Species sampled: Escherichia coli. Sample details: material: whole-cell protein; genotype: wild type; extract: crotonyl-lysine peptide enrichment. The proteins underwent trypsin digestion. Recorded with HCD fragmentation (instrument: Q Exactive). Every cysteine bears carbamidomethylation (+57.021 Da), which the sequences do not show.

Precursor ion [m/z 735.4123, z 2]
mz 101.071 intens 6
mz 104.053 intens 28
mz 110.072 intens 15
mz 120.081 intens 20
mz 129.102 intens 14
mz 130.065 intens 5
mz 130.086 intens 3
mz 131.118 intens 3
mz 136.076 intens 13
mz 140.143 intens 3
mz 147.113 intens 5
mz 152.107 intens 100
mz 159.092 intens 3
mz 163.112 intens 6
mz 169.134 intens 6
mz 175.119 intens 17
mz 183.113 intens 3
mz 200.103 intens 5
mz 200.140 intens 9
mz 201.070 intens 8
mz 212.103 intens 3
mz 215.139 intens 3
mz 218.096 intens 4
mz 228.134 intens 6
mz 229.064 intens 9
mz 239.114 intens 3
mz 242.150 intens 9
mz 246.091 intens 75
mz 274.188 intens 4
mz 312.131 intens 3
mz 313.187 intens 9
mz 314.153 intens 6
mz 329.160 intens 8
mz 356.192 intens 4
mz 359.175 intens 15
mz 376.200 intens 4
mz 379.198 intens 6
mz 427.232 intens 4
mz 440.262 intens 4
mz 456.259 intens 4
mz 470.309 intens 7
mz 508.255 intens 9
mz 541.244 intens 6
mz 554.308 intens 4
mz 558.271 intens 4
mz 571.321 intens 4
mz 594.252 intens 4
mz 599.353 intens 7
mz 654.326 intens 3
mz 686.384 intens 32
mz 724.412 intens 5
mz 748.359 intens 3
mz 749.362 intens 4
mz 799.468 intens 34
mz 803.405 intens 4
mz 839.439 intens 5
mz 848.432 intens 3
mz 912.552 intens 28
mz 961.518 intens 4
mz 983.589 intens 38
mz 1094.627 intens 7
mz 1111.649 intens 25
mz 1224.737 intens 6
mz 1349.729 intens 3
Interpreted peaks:
mz,ion
101.07,immonium Q
104.05,immonium M
175.12,y1
200.10,QA internal
200.14,NI-CO internal
218.10,a2
228.13,NI internal
229.06,b2-NH3
242.15,IQ internal
246.09,b2
274.19,y2
313.19,IQA internal
356.19,NIQ internal
359.18,b3
427.23,NIQA internal
470.31,y3
541.24,b5-NH3
558.27,b5
599.35,y4
654.33,b6-NH3
686.38,y5
799.47,y6
912.55,y7
983.59,y8
1094.63,y9-NH3
1111.65,y9
1224.74,y10
What it could be:
- MNIQALLSEK[+68.0262]VR 0.99
Modifications: crotonylation on K10; Chemical formula: C64H112N18O19S; Calculated mass: 1468.8072 Da; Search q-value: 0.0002; Protein match: Arginine--tRNA ligase (argS, Q8XCH2); Protein positions: 1-12; Taxon: Escherichia coli; Measured neutral mass: 1468.810 Da; Order taken from the database: M1-N2